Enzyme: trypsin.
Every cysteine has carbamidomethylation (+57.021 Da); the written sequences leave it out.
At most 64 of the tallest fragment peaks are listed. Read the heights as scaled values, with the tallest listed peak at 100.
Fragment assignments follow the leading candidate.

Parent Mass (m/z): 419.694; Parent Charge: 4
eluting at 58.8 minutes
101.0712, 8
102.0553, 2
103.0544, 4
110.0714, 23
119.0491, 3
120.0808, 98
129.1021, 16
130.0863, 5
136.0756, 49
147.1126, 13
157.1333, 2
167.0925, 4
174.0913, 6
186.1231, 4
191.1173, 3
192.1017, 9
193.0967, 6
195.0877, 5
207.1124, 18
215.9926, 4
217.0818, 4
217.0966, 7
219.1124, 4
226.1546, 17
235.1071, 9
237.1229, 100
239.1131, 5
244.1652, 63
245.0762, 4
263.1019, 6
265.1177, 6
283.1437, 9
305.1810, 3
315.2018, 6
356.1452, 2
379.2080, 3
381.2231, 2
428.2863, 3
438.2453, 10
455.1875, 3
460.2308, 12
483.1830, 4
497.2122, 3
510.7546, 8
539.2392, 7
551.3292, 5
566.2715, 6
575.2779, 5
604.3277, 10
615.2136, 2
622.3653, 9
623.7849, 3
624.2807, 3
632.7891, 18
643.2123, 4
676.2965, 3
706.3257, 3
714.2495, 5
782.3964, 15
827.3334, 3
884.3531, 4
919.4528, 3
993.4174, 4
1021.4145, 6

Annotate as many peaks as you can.
102.06 [Imm-E], 110.07 [Imm-H], 120.08 [Imm-F], 129.10 [y1-H2O], 130.09 [y1-NH3], 136.08 [Imm-Y], 147.11 [y1], 167.09 [internal GH-CO], 191.12 [y3++], 195.09 [internal GH], 217.08 [internal DE-CO], 226.15 [y2-H2O], 235.11 [internal FD-CO], 237.12 [a2], 239.11 [internal TH], 244.17 [y2], 245.08 [internal DE], 263.10 [internal FD], 265.12 [b2], 379.21 [internal AIGH], 381.22 [y3], 438.25 [y4], 460.23 [y8++], 483.18 [internal DETH], 510.75 [y9++], 551.33 [y5], 566.27 [y10-H2O++], 575.28 [y10++], 622.37 [y6], 623.78 [y11-H2O++], 624.28 [y11-NH3++], 632.79 [y11++], 706.33 [y12++], 782.40 [y7], 919.45 [y8]

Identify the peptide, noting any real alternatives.
TYFDETHCAIGHPK (confidence 0.99)